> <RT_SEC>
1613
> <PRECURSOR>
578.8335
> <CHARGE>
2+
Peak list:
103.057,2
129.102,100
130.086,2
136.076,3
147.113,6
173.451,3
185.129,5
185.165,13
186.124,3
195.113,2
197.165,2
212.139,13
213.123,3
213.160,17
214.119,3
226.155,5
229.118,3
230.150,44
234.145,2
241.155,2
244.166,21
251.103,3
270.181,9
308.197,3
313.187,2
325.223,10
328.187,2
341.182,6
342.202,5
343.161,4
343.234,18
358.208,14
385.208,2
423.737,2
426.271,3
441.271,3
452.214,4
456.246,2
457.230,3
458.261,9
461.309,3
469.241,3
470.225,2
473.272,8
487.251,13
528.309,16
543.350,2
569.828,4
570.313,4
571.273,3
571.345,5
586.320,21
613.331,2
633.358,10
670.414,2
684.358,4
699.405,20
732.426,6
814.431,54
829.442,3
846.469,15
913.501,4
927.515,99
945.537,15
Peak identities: 147.113 = y1 +K; 244.166 = y2 +P; 358.208 = y3 +N; 487.251 = y4 +E; 586.320 = y5 +V; 699.405 = y6 +I; 814.431 = y7 +D; 927.515 = y8 +L; 528.309 = y9 2+ +K; 230.150 = b2 +TK; 343.234 = b3 +L; 458.261 = b4 +D; 571.345 = b5 +I; 670.414 = b6 +V; 913.501 = b8 +EN; 129.102 = y1-H2O; 130.086 = y1-NH3; 226.155 = y2-H2O; 341.182 = y3-NH3; 469.241 = y4-H2O; 470.225 = y4-NH3; 212.139 = b2-H2O; 213.123 = b2-NH3; 325.223 = b3-H2O; 543.350 = a5; 569.828 = precursor-H2O 2+; 229.118 = internal-LD; 328.187 = internal-DIV; 342.202 = internal-LDI; 343.161 = internal-VEN; 441.271 = internal-LDIV; 456.246 = internal-IVEN; 457.230 = internal-DIVE
Matches:
#1 TKLDIVENPK, 99%
Chemical formula: C51H89N13O17
Monoisotopic mass: 1155.6499 Da
Intensity explained: 77%
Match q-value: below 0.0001
Order not fixed by the main ion series: none
Looks chimeric with: VLVNVGDKVSK, 2+, precursor 579.35. Ions: 213.160 = b2; 234.145 = y2; 426.271 = b4; 461.309 = y4; 633.358 = y6; 732.426 = y7; 846.469 = y8; 945.537 = y9

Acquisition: Species in the dataset: Sulfurospirillum multivorans and Sulfurospirillum cavolei NBRC 109482. The sample: material: cells; extract: crude extract, short SDS gel cleanup. Proteins were subjected to digestion with trypsin. Spectra were acquired by HCD fragmentation; the instrument was Orbitrap Fusion.